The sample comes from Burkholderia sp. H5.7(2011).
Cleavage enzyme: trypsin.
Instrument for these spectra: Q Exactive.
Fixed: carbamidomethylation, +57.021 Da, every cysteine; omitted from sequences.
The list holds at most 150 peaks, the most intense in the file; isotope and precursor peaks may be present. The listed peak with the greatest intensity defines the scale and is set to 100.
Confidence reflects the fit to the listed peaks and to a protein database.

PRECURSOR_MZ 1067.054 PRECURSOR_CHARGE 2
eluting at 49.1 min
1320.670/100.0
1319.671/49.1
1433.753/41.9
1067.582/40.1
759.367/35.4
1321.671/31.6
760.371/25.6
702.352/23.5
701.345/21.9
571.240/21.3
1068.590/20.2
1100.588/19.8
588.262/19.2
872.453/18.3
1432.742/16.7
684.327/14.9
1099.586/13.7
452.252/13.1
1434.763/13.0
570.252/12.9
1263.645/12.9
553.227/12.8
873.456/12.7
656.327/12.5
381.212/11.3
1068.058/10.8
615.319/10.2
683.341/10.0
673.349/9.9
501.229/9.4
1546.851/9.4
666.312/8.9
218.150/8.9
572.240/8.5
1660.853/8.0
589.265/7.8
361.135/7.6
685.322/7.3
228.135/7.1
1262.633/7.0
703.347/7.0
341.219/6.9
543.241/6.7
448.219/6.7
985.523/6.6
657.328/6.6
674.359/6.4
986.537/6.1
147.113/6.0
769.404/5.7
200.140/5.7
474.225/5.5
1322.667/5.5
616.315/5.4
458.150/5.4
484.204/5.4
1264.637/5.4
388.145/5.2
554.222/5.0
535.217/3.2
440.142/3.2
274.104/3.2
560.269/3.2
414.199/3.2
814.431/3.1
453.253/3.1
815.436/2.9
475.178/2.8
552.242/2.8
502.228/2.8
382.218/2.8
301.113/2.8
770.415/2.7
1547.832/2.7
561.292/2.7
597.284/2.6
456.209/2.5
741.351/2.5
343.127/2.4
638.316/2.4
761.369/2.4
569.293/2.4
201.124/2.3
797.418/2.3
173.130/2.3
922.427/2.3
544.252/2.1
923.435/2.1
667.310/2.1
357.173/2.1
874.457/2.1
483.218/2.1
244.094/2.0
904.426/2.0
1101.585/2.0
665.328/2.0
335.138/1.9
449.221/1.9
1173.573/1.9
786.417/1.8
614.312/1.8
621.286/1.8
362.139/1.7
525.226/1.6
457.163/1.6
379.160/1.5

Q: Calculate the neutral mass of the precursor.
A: In daltons, 2132.093, from (m/z − 1.00728) × 2.

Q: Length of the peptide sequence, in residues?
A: The peptide has 20 residues.

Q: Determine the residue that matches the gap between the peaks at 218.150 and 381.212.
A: The step is 163.062; tyrosine (Y) has residue mass 163.063 and matches it.

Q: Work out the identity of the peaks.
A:
  147.113 y1
  173.130 a2
  200.140 y2-H2O
  201.124 b2
  218.150 y2
  228.135 NL internal
  244.094 EN internal
  274.104 SGE internal
  301.113 GEN internal
  335.138 GYN internal
  341.219 NLI internal
  361.135 SSGE internal
  362.139 SSGE internal+i
  379.160 GSYA internal
  381.212 y3
  382.218 y3+i
  388.145 SGEN internal
  414.199 GENL internal
  448.219 IGYN internal
  449.221 IGYN internal+i
  452.252 y4
  453.253 y4+i
  456.209 b5-H2O
  474.225 b5
  560.269 a6
  570.252 b6-H2O
  571.240 b6-NH3
  572.240 b6-NH3+i
  588.262 b6
  589.265 b6+i
  615.319 y5
  673.349 a7
  674.359 a7+i
  683.341 b7-H2O
  684.327 b7-NH3
  685.322 y6-NH3
  701.345 b7
  702.352 y6
  741.351 y7-H2O
  759.367 y7
  760.371 y7+i
  761.369 y7+2i
  797.418 b8-NH3
  814.431 b8
  815.436 b8+i
  872.453 y8
  873.456 y8+i
  874.457 y8+2i
  985.523 y9
  1099.586 y10
  1262.633 y11
  1319.671 y12
  1432.742 y13

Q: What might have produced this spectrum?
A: ISSGENLIGYNIIGSYAYAK, 0.99

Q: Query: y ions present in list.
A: y1, y2, y3, y4, y5, y6, y7, y8, y9, y10, y11, y12 and y13.